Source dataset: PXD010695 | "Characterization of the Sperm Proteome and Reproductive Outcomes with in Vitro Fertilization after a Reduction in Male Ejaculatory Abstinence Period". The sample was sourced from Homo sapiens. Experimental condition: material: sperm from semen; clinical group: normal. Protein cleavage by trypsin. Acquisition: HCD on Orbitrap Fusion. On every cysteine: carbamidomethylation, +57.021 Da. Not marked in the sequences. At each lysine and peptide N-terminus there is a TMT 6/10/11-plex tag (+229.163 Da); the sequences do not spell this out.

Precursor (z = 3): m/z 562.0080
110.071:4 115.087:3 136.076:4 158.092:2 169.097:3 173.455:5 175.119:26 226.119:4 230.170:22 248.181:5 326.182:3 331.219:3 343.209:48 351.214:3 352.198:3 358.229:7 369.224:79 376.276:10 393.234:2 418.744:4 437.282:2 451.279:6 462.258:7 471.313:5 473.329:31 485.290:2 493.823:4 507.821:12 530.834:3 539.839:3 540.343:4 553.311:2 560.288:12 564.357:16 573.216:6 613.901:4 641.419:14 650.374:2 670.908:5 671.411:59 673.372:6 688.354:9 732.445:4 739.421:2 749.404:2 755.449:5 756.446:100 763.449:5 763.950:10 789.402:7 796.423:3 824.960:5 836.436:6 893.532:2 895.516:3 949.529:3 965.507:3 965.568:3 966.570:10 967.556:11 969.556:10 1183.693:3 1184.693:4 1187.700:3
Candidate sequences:
* GKEGAIIVDPAR | good, 95%
Share of listed intensity explained: 31%; Bond coverage: 6 of 11
Explained peaks: y_1 175.119, y_3 343.209, b_5 2+ 451.279, b_6 2+ 507.821, b_7 2+ 564.357, b_8 2+ 613.901, b_9 2+ 671.411, b_11 2+ 755.449, y_1-NH3 158.092, y_3-NH3 326.182, cleaved tag 230.170